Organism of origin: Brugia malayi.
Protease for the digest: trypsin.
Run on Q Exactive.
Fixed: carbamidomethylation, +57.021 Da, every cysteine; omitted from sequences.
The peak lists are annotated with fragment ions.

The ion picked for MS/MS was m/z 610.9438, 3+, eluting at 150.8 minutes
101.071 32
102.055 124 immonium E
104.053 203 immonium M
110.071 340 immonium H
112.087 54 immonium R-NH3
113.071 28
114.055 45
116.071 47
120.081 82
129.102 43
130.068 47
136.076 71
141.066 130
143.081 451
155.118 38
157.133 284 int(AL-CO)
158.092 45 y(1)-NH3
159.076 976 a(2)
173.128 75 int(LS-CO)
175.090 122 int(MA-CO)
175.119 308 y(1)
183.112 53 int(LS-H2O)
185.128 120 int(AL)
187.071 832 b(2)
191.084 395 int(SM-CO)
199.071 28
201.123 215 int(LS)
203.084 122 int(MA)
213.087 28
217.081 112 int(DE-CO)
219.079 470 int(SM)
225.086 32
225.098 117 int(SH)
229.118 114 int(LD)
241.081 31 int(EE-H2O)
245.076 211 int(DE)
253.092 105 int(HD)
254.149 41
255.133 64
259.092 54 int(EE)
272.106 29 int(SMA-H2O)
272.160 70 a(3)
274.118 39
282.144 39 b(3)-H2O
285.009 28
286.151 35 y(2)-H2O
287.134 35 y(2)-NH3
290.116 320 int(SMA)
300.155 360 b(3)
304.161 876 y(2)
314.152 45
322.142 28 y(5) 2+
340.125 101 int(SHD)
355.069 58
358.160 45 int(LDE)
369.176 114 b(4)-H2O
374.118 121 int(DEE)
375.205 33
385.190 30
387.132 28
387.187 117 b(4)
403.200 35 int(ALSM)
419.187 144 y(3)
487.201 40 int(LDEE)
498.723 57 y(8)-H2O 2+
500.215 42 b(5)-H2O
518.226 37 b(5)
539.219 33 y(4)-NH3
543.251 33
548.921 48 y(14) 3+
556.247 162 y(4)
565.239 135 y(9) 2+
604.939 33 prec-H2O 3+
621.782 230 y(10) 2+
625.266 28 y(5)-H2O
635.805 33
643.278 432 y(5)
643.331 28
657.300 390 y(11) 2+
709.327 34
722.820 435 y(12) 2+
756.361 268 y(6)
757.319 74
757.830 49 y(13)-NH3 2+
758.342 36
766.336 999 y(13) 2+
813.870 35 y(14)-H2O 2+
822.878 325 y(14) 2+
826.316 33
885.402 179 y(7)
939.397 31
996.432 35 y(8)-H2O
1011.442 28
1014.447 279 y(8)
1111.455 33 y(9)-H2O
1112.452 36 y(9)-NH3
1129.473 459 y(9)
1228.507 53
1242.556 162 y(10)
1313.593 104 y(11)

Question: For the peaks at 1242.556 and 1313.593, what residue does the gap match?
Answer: The observed gap, 71.037, agrees with the residue mass of alanine (A), 71.037.

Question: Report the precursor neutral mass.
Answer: Mass (neutral) 1829.810 Da, computed as (m/z − 1.00728) × 3.

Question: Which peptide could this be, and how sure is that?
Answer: DALSMALDEELSHDER
Estimated confidence: 0.99